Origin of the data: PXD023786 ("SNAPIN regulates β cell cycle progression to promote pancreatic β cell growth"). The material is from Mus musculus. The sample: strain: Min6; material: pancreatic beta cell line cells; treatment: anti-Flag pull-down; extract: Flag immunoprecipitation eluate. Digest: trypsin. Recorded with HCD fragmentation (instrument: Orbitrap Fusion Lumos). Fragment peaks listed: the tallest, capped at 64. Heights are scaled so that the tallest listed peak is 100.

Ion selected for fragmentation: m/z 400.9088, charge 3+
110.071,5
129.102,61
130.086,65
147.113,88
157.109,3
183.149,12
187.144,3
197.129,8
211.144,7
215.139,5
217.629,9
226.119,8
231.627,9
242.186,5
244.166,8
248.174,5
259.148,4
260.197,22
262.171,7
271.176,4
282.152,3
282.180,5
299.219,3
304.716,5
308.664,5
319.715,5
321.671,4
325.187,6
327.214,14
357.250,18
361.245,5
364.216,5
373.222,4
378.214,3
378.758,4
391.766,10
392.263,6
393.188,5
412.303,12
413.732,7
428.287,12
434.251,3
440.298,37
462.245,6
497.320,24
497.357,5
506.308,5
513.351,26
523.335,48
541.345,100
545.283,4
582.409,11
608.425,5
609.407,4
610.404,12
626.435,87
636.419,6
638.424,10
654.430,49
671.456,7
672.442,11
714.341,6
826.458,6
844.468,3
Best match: PQVHTPIAPIK
Match probability: 99%
Close rivals: none close
Mods: none | Calculated monoisotopic mass: 1199.7026 Da | Cleavages seen: 8 of 10 | Measured neutral mass: 1199.705 Da
Peak assignments:
| m/z | ion |
|---|---|
| 110.071 | imm H |
| 129.102 | y1-H2O |
| 130.086 | y1-NH3 |
| 147.113 | y1 |
| 226.119 | b2 |
| 231.627 | b4²⁺ |
| 242.186 | y2-H2O |
| 260.197 | y2 |
| 282.152 | b5²⁺ |
| 282.180 | int. PIA |
| 319.715 | y6²⁺ |
| 321.671 | b6-H2O²⁺ |
| 325.187 | b3 |
| 357.250 | y3 |
| 378.214 | b7-H2O²⁺ |
| 413.732 | b8-H2O²⁺ |
| 428.287 | y4 |
| 434.251 | a4 |
| 462.245 | b4 |
| 545.283 | b5-H2O |
| 638.424 | y6 |
| 826.458 | b8-H2O |
| 844.468 | b8 |